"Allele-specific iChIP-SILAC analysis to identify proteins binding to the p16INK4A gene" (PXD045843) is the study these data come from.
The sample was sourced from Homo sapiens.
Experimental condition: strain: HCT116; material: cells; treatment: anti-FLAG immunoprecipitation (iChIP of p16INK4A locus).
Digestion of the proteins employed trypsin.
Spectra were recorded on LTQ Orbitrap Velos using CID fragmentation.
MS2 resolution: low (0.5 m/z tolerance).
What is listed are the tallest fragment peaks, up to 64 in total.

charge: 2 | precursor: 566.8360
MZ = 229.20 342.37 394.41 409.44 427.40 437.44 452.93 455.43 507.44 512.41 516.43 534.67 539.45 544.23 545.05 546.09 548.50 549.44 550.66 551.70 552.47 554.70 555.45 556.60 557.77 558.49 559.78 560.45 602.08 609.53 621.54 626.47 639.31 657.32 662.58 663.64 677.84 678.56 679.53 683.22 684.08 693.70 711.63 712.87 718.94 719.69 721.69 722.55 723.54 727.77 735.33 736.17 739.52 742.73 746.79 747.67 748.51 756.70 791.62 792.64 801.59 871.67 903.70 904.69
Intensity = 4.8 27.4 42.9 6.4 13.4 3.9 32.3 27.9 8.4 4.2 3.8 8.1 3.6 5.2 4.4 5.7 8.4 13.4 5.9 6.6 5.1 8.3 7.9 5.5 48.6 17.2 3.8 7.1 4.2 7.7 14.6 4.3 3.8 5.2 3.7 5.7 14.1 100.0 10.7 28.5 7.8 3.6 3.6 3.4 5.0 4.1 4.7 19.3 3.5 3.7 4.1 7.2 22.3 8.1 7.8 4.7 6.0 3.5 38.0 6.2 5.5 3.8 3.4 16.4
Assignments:
ion	m/z
y7+	678.56
precursor-H2O++	557.77
y4+	394.41
y8+	791.62
y9++	452.93
b4+	455.43
b3+	342.37
b7+	739.52
b7-NH3+	722.55
y9+	904.69
y6+	621.54
a4+	427.40
y7+ 13C	679.53
y5+	507.44
b6-NH3+	609.53
y8+ 13C	792.64
b2+	229.20
b6+	626.47
b5+	512.41
b4-H2O+	437.44
a7+	711.63
b7-NH3+ 13C	723.54
Suggested sequence: LDLLGNLPGSK(+6.02) (99%)
Chemical formula: C44[13C]6H87N13O16
Cleavages seen: 6 of 10
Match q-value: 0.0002
Protein: Proliferation marker protein Ki-67 (MKI67, P46013)